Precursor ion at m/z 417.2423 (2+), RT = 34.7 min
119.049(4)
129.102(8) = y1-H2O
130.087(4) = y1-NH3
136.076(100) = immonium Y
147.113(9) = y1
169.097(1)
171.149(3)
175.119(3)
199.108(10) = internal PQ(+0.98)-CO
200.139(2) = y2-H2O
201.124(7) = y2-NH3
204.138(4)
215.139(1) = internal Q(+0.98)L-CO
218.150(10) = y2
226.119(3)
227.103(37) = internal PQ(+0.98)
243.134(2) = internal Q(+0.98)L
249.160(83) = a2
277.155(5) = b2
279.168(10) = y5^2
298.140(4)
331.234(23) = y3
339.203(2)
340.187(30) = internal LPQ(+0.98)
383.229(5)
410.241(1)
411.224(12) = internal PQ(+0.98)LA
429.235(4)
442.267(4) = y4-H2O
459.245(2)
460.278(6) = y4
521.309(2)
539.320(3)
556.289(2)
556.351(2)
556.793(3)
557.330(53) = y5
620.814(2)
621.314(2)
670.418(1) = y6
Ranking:
1) YLPQ(+0.98)LAK (0.50)
2) YIPQ(+0.98)LAK (0.50)
Mass alone cannot separate the I and L versions.
Neutral mass: 832.470 Da

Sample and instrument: Sample species: Homo sapiens. The protein sample was treated with trypsin for digestion. Fragmented using HCD.